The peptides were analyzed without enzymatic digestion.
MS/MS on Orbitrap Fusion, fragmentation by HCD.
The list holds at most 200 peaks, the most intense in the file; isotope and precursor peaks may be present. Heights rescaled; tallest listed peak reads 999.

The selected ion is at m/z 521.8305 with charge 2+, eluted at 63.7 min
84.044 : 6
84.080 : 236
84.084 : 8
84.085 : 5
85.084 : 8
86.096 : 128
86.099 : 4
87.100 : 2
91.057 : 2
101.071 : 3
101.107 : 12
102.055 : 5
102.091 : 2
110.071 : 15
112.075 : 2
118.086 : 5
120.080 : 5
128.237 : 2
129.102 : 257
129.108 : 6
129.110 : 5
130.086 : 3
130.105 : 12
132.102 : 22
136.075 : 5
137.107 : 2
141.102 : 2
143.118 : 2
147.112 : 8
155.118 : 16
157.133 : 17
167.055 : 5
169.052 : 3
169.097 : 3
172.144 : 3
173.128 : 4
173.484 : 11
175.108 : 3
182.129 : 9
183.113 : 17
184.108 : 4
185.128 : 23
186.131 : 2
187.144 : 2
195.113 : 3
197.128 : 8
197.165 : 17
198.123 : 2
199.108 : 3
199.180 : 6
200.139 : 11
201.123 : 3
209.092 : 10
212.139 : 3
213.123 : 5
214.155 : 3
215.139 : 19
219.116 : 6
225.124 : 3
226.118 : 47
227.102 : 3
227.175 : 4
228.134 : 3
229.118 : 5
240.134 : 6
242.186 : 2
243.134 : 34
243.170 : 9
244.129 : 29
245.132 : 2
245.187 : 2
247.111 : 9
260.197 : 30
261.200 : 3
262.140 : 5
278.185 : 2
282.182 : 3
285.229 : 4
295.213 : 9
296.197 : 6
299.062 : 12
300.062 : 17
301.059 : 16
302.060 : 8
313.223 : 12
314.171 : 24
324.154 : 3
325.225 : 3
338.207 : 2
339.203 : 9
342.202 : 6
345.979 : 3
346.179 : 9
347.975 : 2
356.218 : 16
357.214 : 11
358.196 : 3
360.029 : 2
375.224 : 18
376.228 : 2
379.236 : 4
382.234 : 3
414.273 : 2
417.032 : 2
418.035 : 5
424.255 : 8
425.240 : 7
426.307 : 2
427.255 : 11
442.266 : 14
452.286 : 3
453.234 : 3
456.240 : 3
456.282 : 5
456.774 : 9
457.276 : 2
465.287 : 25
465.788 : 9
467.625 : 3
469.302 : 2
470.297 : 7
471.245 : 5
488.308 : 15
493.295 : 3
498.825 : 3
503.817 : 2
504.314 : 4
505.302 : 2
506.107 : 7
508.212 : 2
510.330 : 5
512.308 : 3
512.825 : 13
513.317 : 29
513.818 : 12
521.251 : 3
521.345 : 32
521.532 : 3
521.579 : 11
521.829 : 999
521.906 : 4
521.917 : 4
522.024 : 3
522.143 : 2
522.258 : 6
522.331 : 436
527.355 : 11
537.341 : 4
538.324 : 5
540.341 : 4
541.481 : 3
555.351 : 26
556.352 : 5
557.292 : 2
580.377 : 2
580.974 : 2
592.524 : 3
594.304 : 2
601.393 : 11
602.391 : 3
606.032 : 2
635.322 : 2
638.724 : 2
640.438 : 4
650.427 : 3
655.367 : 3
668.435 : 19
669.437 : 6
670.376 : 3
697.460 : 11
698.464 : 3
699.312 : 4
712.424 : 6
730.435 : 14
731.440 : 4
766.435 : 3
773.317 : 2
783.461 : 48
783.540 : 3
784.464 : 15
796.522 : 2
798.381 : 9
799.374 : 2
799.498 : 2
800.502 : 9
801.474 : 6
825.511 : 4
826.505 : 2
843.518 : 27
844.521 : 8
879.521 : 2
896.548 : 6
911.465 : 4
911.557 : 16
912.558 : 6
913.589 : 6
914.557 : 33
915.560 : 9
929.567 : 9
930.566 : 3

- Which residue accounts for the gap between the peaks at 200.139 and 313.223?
  The step is 113.084; leucine or isoleucine (L/I) has residue mass 113.084 and matches it.

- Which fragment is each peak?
  521.829: parent(2+)
84.080: imm(K-NH3)
86.096: imm(L/I)
783.461: b7
914.557: y8
260.197: y2
513.317: parent-NH3(2+)
843.518: y7
555.351: b5
314.171: internal ALE
132.102: y1
668.435: b6
375.224: y3
183.113: b2-NH3
356.218: internal LEI
911.557: b8
488.308: y4
784.464: b7 13C
442.266: b4
730.435: y6
512.825: parent-H2O(2+)
313.223: b3
513.818: parent-NH3(2+) 13C
101.107: a1
427.255: internal ALEI
601.393: y5
200.139: b2
527.355: a5
357.214: y3-H2O
295.213: b3-H2O
915.560: y8 13C
182.129: b2-H2O
243.170: y2-NH3
424.255: b4-H2O
844.521: y7 13C
85.084: imm(K-NH3) 13C
425.240: b4-NH3
470.297: y4-H2O
669.437: b6 13C
296.197: b3-NH3
712.424: y6-H2O
84.044: imm(E-H2O)
342.202: internal ILD
912.558: b8 13C
896.548: y8-H2O
556.352: b5 13C
538.324: b5-NH3
471.245: internal EILD
102.055: imm(E)
213.123: b4-NH3(2+)
456.282: b8(2+)
537.341: b5-H2O
640.438: a6
731.440: y6 13C
825.511: y7-H2O
285.229: a3
766.435: b7-NH3
358.196: y3-NH3
172.144: a2
261.200: y2 13C
650.427: b6-H2O
602.391: y5 13C
242.186: y2-H2O
338.207: internal LEI-H2O
469.302: internal LEIL
87.100: imm(L/I) 13C
376.228: y3 13C
414.273: a4

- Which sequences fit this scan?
  KALEILDKI
Chance of being right: 99%

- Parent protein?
  Guanylate-binding protein 4 (GBP4, Q96PP9), residues 41 to 49.

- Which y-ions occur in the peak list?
  y1, y2, y3, y4, y5, y6, y7 and y8.

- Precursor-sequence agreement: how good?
  Against the calculated m/z of 521.8290, the error is +2.9 ppm.

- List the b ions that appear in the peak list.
  b2, b3, b4, b5, b6, b7 and b8.